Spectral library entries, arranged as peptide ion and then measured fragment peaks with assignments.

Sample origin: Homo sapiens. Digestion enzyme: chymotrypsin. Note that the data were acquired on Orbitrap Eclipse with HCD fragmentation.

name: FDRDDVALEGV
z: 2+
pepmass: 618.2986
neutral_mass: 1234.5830
m/z: 120.08 Int.: 15 = imm F
m/z: 129.10 Int.: 30
m/z: 136.08 Int.: 13
m/z: 157.13 Int.: 30
m/z: 166.09 Int.: 8
m/z: 171.11 Int.: 8
m/z: 175.09 Int.: 11
m/z: 175.11 Int.: 20 = y2
m/z: 181.57 Int.: 17
m/z: 185.13 Int.: 26
m/z: 187.11 Int.: 12
m/z: 214.12 Int.: 9
m/z: 221.09 Int.: 47
m/z: 243.13 Int.: 7
m/z: 270.14 Int.: 7
m/z: 276.10 Int.: 9
m/z: 284.20 Int.: 15 = internal VAL
m/z: 286.14 Int.: 12 = y3-H2O
m/z: 290.11 Int.: 8
m/z: 300.10 Int.: 8
m/z: 301.08 Int.: 17
m/z: 317.12 Int.: 10
m/z: 318.11 Int.: 47
m/z: 335.14 Int.: 100
m/z: 369.22 Int.: 9
m/z: 398.24 Int.: 9
m/z: 399.22 Int.: 8 = y4-H2O
m/z: 417.18 Int.: 15
m/z: 434.20 Int.: 21
m/z: 502.23 Int.: 9
m/z: 600.31 Int.: 15
m/z: 649.26 Int.: 15 = b5
m/z: 748.33 Int.: 17 = b6
m/z: 819.36 Int.: 56 = b7
m/z: 904.45 Int.: 24 = a8
m/z: 932.45 Int.: 44 = b8
m/z: 1033.49 Int.: 12 = a9
m/z: 1061.49 Int.: 33 = b9
m/z: 1118.51 Int.: 10 = b10
m/z: 1119.52 Int.: 7
Assignment confidence: very strong, 99%